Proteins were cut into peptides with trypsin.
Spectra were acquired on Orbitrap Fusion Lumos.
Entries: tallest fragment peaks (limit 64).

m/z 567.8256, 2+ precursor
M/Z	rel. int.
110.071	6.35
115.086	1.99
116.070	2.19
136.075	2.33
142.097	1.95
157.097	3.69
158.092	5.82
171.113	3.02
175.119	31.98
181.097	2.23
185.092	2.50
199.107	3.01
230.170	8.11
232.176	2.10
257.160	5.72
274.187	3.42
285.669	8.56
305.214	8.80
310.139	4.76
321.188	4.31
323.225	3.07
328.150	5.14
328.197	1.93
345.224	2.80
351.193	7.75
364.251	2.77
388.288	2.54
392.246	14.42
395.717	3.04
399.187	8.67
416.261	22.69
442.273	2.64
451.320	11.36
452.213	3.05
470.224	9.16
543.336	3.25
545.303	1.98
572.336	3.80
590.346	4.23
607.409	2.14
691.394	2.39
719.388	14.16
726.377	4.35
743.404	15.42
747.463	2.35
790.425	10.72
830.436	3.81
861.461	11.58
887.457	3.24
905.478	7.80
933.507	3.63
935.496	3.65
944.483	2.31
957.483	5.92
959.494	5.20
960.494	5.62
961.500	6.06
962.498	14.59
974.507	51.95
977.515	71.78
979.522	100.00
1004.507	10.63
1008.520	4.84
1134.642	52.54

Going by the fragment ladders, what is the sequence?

From precursor m/z 567.8256 and charge 2+, the neutral mass comes to 1133.637 Da.

y ladder as read from the C-terminus, with water plus a proton (19.018) as the base:
y1 175.119: +156.101 = R
y2 274.187: +99.068 = V
y3 345.224: +71.037 = A
y4 416.261: +71.037 = A
y5 545.303: +129.042 = E
y7 743.404: +198.101 = a gap (could be P + T, in either order)
From the last y ion to the intact peptide (MH+): 391.24 = S with the terminal +304.21

b ladder, read from the N-terminal end, beginning with a proton (1.007):
b1 392.246: +391.239 = S with the terminal +304.21
b3 590.346: +198.100 = a gap (could be P + T, in either order)
b4 719.388: +129.042 = E
b5 790.425: +71.037 = A
b6 861.461: +71.036 = A
Last b ion to whole peptide (MH+, less water): 255.17 = a gap (could be R + V, in either order)

These steps get as far as [+304.2071]-S<gap 198.100>EAAVR, leaving the gaps open.

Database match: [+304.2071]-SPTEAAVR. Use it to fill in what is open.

198.100 = PT (calculated 198.100)
The peptide's calculated mass is 1133.637 Da.

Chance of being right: 0.99
Peaks accounted for:
158.092,y1-NH3+
175.119,y1+
257.160,y2-NH3+
274.187,y2+
305.214,tag ion
310.139,int PTE-H2O
328.150,int PTE
328.197,y3-NH3+
345.224,y3+
364.251,a1+
392.246,b1+
399.187,int PTEA
416.261,y4+
470.224,int PTEAA
545.303,y5+
572.336,b3-H2O+
590.346,b3+
691.394,a4+
719.388,b4+
726.377,y7-NH3+
743.404,y7+
790.425,b5+
861.461,b6+
1134.642,parent+